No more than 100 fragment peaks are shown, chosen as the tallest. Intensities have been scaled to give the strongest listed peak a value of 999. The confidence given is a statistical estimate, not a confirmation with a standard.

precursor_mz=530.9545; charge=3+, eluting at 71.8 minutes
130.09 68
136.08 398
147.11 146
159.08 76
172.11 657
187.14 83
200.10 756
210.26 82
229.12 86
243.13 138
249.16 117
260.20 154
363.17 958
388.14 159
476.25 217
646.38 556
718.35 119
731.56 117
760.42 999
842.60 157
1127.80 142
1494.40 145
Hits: {"[Carbamidomethyl]-AAYLQNLNSADLLK": "moderate, 75%"}
Precursor neutral mass: 1589.842 Da
Annotated peaks: 130.09 [y1-NH3]; 136.08 [immonium Y]; 147.11 [y1]; 159.08 [int(SA)]; 172.11 [a2]; 187.14 [y3++]; 200.10 [b2]; 229.12 [int(DL)]; 260.20 [y2]; 363.17 [b3]; 388.14 [int(NSAD)]; 476.25 [b4]; 646.38 [y6]; 718.35 [b6]; 760.42 [y7]

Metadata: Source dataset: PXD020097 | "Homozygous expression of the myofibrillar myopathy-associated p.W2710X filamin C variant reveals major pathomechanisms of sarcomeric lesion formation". Organism: Mus musculus. The sample: material: soleus muscle fiber sarcoplasm, laser-microdissected; extract: tryptic digest. The protein sample was treated with trypsin for digestion. Measurements were performed with Q Exactive as the instrument.